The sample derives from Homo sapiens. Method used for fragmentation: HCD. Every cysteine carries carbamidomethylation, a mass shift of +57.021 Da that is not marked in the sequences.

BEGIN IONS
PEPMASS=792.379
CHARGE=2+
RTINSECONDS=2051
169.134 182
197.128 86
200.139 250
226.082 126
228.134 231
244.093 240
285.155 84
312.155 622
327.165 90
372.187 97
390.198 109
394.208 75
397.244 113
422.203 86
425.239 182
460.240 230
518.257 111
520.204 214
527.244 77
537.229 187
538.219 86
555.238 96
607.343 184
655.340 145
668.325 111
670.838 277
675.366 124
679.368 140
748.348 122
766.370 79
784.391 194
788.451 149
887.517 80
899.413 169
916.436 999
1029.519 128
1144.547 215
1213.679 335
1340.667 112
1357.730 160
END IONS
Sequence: ENPVDLPATEQKEN [near certain]
Monoisotopic mass: 1582.7475 Da
Matched intensity: 63%
Bonds covered: 7 of 13
Protein: TERF1-interacting nuclear factor 2 (TINF2, Q9BSI4)
Species: Homo sapiens
Measured neutral mass: 1582.743 Da
Matched peaks:
| m/z | ion |
|---|---|
| 169.134 | int(PV-CO) |
| 197.128 | int(PV) |
| 226.082 | b2-H2O |
| 244.093 | b2 |
| 312.155 | int(PVD) |
| 372.187 | y3-H2O |
| 390.198 | y3 |
| 422.203 | b4-H2O |
| 425.239 | int(PVDL) |
| 518.257 | y4 |
| 527.244 | a5 |
| 537.229 | b5-H2O |
| 538.219 | b5-NH3 |
| 555.238 | b5 |
| 655.340 | int(PATEQK) |
| 668.325 | b6 |
| 670.838 | y12++ |
| 748.348 | y6 |
| 899.413 | y8-NH3 |
| 916.436 | y8 |
| 1029.519 | y9 |
| 1144.547 | y10 |
| 1340.667 | y12 |
Another precursor seems to contribute: NLGSPTQVISKPESK/2 at m/z 792.93, with b2 228.134, b3 285.155, y4 460.240, y6 675.366, y7 788.451, y8 887.517, y11 1213.679, y13 1357.730